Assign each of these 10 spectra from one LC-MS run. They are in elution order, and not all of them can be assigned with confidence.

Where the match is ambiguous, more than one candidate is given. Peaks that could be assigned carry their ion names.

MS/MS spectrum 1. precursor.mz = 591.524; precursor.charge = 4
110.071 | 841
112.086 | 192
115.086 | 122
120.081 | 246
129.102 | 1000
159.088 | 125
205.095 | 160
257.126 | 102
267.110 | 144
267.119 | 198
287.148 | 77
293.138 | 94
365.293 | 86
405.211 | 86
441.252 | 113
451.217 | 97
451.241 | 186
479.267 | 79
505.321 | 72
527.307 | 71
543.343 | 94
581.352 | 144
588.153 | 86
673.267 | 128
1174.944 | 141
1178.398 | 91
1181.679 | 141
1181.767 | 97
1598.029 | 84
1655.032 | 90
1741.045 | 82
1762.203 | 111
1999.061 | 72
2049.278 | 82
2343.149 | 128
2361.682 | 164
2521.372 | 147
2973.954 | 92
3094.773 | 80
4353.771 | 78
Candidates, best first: unknown

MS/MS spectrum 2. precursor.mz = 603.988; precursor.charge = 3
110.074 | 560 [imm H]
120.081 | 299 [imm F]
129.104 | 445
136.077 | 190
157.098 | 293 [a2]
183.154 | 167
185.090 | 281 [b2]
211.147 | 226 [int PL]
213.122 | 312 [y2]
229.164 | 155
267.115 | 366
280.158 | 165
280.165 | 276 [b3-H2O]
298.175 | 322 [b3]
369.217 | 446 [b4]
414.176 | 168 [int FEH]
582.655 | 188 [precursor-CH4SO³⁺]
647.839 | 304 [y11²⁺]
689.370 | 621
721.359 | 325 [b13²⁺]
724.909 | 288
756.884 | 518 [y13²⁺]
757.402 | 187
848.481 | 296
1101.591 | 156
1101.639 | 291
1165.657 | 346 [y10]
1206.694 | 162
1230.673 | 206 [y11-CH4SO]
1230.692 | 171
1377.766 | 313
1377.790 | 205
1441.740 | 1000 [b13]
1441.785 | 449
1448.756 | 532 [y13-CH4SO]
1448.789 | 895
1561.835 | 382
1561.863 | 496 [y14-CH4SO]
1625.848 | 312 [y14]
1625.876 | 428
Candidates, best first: {"SPLAFEHVM(ox)TRGVRPP": 0.90}
Elemental formula: C80H128N24O22S
Calculated monoisotopic mass: 1808.9356 Da
Cleavages seen: 7 of 15

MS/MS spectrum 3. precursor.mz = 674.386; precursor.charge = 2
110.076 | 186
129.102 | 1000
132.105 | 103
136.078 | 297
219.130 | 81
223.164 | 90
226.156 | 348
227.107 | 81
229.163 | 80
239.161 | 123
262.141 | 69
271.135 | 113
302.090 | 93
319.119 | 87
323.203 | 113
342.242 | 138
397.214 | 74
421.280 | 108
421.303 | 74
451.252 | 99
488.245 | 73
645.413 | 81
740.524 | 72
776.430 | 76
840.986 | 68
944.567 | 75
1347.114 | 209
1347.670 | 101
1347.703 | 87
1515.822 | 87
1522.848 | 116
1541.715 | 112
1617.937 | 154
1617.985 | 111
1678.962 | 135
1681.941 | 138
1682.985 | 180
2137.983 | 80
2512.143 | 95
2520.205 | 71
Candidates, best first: unknown

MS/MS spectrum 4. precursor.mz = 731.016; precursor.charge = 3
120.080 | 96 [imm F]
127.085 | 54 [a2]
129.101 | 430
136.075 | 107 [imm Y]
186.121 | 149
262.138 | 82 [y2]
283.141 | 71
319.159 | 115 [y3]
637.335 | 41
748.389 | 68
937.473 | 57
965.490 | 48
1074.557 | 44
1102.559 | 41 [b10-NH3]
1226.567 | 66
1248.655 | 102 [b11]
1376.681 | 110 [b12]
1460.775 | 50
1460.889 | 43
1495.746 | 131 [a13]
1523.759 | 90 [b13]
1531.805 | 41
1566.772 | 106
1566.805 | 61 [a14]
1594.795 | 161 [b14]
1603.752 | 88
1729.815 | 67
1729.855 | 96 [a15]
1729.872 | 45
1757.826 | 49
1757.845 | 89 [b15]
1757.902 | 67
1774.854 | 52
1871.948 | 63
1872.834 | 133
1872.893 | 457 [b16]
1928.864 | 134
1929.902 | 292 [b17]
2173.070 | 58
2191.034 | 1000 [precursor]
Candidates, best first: {"GPDGRFLRGYEQFAYDGKD": 0.90}
Elemental formula: C98H139N27O31
Calculated monoisotopic mass: 2190.0130 Da
Cleavages seen: 7 of 18

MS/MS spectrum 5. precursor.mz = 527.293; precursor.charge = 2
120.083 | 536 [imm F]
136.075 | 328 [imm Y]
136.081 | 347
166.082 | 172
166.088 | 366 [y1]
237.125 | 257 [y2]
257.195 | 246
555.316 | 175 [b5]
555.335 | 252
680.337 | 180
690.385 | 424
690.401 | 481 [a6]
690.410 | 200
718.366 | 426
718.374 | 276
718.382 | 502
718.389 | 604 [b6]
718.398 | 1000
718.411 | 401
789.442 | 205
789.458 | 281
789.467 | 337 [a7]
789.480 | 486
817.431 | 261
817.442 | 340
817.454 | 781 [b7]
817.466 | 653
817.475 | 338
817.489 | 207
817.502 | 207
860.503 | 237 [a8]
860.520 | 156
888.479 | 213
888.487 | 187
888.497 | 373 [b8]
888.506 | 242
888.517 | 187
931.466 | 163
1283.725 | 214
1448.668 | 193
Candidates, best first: {"RITPSYVAF": 0.90}
Elemental formula: C50H76N12O13
Calculated monoisotopic mass: 1052.5655 Da
Cleavages seen: 4 of 8

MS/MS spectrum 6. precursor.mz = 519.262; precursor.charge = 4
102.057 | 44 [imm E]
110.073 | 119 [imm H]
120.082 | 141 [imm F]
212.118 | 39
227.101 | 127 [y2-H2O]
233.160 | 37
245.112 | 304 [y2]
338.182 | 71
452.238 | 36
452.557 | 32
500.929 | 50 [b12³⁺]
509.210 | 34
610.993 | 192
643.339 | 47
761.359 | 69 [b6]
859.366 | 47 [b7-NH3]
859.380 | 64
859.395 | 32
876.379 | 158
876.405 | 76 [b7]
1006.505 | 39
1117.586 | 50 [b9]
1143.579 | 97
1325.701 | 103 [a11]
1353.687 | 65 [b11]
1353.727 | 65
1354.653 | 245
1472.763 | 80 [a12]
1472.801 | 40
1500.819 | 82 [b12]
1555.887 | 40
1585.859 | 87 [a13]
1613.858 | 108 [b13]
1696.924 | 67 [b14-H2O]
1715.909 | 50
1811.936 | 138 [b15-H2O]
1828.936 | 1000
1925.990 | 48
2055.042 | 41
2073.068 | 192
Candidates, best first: {"DRGRFEDLKVHFLTDPE": 0.90}
Elemental formula: C92H140N26O29
Calculated monoisotopic mass: 2073.0280 Da
Cleavages seen: 7 of 16

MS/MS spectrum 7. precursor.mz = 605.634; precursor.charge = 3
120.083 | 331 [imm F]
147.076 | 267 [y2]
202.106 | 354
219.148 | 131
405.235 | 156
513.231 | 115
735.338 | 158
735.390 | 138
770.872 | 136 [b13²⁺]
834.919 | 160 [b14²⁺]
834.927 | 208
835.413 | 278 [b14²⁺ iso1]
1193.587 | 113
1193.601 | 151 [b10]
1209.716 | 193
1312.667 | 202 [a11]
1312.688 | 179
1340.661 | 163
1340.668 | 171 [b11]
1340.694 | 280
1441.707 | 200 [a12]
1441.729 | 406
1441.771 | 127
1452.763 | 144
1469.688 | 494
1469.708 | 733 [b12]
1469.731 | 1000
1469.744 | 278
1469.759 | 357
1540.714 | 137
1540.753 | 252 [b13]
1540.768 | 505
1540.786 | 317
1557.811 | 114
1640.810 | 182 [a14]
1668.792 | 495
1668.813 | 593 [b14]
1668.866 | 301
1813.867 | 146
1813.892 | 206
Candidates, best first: {"RLEEFGRFASFEAQGA": 0.90}
Elemental formula: C81H119N23O25
Calculated monoisotopic mass: 1813.8747 Da
Cleavages seen: 5 of 15

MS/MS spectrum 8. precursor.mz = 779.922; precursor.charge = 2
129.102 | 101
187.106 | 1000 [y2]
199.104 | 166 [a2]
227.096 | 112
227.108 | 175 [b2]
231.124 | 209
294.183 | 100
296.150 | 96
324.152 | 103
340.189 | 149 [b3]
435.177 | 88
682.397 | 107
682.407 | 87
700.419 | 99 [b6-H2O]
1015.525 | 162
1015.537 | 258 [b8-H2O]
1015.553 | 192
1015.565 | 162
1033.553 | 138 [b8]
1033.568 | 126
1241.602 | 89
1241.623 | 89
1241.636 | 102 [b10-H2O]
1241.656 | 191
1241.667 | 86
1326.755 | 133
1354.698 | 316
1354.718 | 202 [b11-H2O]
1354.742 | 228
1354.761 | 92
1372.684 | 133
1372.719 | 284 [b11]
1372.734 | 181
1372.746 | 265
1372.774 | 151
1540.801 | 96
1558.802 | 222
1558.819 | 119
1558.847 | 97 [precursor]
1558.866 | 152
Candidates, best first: {"EPLLKHWEPEIPA": 0.90}
Elemental formula: C74H111N17O20
Calculated monoisotopic mass: 1557.8191 Da
Cleavages seen: 4 of 12

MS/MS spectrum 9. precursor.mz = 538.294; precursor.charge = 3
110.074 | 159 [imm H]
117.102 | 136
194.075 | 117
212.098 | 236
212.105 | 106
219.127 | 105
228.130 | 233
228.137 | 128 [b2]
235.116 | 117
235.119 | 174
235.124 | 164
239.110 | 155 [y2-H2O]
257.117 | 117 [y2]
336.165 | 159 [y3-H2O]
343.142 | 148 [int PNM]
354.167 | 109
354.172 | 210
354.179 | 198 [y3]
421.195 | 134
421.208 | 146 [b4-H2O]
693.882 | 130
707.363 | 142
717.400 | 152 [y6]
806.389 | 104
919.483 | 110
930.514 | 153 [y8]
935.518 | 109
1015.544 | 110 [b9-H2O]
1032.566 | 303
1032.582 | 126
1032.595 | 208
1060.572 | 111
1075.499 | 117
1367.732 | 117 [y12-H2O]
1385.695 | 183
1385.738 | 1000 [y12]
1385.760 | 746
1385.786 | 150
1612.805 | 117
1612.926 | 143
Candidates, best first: {"VQPNMLNVHLLPHT": 0.90}
Elemental formula: C72H117N21O19S
Calculated monoisotopic mass: 1611.8555 Da
Cleavages seen: 5 of 13

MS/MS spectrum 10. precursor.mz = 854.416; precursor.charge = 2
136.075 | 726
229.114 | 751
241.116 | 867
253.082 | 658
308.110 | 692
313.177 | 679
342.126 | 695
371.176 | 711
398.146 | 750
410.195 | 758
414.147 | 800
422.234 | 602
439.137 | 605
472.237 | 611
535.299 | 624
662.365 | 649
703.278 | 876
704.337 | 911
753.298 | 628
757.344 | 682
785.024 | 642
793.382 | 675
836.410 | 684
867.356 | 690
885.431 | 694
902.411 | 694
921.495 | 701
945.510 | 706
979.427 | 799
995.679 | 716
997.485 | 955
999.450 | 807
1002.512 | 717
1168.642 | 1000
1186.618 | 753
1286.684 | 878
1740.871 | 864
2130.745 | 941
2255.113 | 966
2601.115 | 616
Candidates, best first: no reliable match

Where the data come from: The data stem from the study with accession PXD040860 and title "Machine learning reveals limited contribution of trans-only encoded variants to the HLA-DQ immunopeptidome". Organism(s): Homo sapiens. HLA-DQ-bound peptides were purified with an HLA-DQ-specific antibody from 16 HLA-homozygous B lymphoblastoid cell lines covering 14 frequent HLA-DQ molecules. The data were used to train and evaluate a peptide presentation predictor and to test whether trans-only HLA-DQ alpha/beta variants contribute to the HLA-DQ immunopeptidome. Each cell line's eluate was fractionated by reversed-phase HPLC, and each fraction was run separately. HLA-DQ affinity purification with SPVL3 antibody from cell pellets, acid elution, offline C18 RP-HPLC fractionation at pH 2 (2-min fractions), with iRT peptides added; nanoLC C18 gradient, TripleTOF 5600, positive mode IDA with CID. Sample conditions: run type: fraction series; strain: IHW09100; material: HLA-homozygous B lymphoblastoid cells; medium: RPMI with 15% fetal bovine serum and sodium pyruvate; extract: HLA-DQ-bound peptides (SPVL3 antibody affinity eluate); fraction: RP-HPLC fraction 22. Take into account that no protease digestion was applied to these peptides. The mass spectrometer used for acquisition was TripleTOF 5600.